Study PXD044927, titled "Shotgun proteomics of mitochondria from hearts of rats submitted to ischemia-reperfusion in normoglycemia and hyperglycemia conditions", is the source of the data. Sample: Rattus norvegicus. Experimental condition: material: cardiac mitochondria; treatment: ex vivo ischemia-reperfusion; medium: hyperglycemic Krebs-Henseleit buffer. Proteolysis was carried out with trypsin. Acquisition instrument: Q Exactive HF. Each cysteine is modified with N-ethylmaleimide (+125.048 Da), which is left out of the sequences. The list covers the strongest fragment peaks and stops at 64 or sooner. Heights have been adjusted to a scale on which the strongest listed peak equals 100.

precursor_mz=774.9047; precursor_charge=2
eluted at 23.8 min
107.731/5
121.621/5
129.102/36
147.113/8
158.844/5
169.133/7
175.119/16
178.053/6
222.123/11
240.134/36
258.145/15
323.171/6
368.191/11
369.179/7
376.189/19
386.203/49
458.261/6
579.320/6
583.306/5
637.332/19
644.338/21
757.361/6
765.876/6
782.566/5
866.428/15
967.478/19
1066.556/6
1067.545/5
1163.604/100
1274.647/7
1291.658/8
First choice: EKQPVTGTEGALYR (very high)
Modifications: none
Formula: C67H109N19O23
Monoisotopic mass: 1547.7944 Da
Mass error: +0.3 ppm
Intensity explained: 66%
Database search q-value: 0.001
Source protein: LIM and cysteine-rich domains protein 1 (Lmcd1, Q6AYF2)
Measured neutral mass: 1547.795 Da
Residues whose order the peaks leave open: E1-K2, G7-E9, G10-Y13
Peak identities: y1 (175.119), b2-H2O (240.134), b2 (258.145), b3-H2O (368.191), b3-NH3 (369.179), b3 (386.203), y5 (579.320), y12-H2O++ (637.332), y8 (866.428), y9 (967.478), y10 (1066.556), y11 (1163.604), y12-NH3 (1274.647), y12 (1291.658)